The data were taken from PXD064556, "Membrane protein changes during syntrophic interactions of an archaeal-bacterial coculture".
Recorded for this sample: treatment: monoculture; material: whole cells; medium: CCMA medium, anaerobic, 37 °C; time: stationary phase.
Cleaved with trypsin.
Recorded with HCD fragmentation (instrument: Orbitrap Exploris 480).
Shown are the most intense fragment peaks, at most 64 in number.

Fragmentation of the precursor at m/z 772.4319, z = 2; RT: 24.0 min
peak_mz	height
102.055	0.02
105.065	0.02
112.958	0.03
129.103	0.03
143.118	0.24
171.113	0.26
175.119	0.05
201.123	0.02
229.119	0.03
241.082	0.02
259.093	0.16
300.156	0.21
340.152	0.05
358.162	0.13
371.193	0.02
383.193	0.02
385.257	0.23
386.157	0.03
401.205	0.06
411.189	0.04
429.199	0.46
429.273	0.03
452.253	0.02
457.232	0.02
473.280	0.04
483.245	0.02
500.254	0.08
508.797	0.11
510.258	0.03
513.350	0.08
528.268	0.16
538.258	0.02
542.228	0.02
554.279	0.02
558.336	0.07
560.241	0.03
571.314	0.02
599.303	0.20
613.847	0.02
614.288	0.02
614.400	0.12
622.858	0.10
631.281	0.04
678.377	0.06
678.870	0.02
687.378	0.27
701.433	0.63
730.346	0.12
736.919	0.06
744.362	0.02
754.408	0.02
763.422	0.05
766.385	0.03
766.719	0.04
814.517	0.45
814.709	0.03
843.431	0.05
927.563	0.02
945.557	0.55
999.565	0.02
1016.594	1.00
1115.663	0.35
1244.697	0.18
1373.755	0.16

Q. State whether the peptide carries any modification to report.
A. No, there is none to report.

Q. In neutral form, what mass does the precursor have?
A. Result 1542.849 Da; calc: (m/z − 1.00728) × 2.

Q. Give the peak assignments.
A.
m/z 175.119: y1 +R
m/z 385.257: y3 +PL
m/z 513.350: y4 +K
m/z 614.400: y5 +T
m/z 701.433: y6 +S
m/z 814.517: y7 +I
m/z 945.557: y8 +M
m/z 473.280: y8++
m/z 1016.594: y9 +A
m/z 508.797: y9++
m/z 1115.663: y10 +V
m/z 558.336: y10++
m/z 1244.697: y11 +E
m/z 622.858: y11++
m/z 1373.755: y12 +E
m/z 687.378: y12++
m/z 736.919: y13++ +V
m/z 171.113: b2 +AV
m/z 300.156: b3 +E
m/z 429.199: b4 +E
m/z 528.268: b5 +V
m/z 599.303: b6 +A
m/z 730.346: b7 +M
m/z 843.431: b8 +I
m/z 999.565: y9-NH3
m/z 613.847: y11-H2O++
m/z 678.377: y12-H2O++
m/z 678.870: y12-NH3++
m/z 411.189: b4-H2O
m/z 510.258: b5-H2O
m/z 143.118: a2
m/z 401.205: a4
m/z 571.314: a6
m/z 763.422: precursor-H2O++
m/z 201.123: internal IS
m/z 229.119: internal VE
m/z 241.082: internal EE-H2O
m/z 259.093: internal EE
m/z 340.152: internal VEE-H2O
m/z 358.162: internal VEE
m/z 457.232: internal VEEV
m/z 102.055: Imm-E

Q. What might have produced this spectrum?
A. AVEEVAMISTKPLR (near certain, 99%)

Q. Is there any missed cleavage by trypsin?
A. The peptide contains none.

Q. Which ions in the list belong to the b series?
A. b2, b3, b4, b5, b6, b7 and b8.